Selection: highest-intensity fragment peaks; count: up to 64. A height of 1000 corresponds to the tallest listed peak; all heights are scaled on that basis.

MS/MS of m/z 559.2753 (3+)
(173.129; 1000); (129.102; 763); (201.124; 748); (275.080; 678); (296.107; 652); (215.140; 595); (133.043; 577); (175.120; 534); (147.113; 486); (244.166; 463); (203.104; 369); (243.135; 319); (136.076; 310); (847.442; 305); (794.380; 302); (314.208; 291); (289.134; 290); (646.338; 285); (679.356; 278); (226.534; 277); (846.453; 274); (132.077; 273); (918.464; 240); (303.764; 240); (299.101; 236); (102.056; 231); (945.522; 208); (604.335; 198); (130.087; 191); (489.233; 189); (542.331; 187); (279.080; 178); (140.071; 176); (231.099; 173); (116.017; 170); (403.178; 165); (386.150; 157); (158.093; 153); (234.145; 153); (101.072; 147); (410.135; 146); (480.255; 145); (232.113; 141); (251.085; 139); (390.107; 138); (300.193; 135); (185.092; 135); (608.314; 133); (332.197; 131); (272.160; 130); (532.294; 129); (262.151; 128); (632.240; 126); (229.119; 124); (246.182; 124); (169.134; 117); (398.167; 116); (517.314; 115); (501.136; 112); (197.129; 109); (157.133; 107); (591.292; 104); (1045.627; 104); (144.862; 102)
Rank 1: LEDNC(cam)VVTVNC(cam)KPK, probability 99%
Monoisotopic mass: 1674.8069 Da
Intensity explained: 28%
Backbone bonds with an ion: 8 of 13
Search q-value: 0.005
Source protein: Protein Obscurin (Obsc, A8DYP0)
Protein positions: 1682-1695
Organism: Drosophila melanogaster
Stretches of unproven order: L1-E2, D3-C5, T8-V9, C11-K12
Peak identities:
(173.129; 1000) ?; (129.102; 763) y1-H2O; (201.124; 748) ?; (275.080; 678) ?; (296.107; 652) ?; (215.140; 595) a2; (133.043; 577) C(cam) immonium; (175.120; 534) ?; (147.113; 486) y1; (244.166; 463) y2; (203.104; 369) ?; (243.135; 319) b2; (136.076; 310) ?; (847.442; 305) ?; (794.380; 302) ?; (314.208; 291) ?; (289.134; 290) ?; (646.338; 285) y5; (679.356; 278) ?; (226.534; 277) ?; (846.453; 274) y7; (132.077; 273) ?; (918.464; 240) ?; (303.764; 240) ?; (299.101; 236) ?; (102.056; 231) E immonium; (945.522; 208) y8; (604.335; 198) ?; (130.087; 191) y1-NH3; (489.233; 189) ?; (542.331; 187) ?; (279.080; 178) ?; (140.071; 176) ?; (231.099; 173) ?; (116.017; 170) ?; (403.178; 165) ?; (386.150; 157) ?; (158.093; 153) ?; (234.145; 153) ?; (101.072; 147) ?; (410.135; 146) ?; (480.255; 145) ?; (232.113; 141) ?; (251.085; 139) ?; (390.107; 138) ?; (300.193; 135) ?; (185.092; 135) ?; (608.314; 133) ?; (332.197; 131) ?; (272.160; 130) ?; (532.294; 129) y4; (262.151; 128) ?; (632.240; 126) b5; (229.119; 124) ?; (246.182; 124) ?; (169.134; 117) ?; (398.167; 116) ?; (517.314; 115) ?; (501.136; 112) ?; (197.129; 109) ?; (157.133; 107) ?; (591.292; 104) ?; (1045.627; 104) ?; (144.862; 102) ?

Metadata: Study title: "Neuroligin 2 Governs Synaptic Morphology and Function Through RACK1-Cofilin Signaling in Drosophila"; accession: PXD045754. Derived from Drosophila melanogaster. Recorded for this sample: extract: affinity pull-down. Peptides were generated by digestion with trypsin. Instrument = Q Exactive; fragmentation = HCD.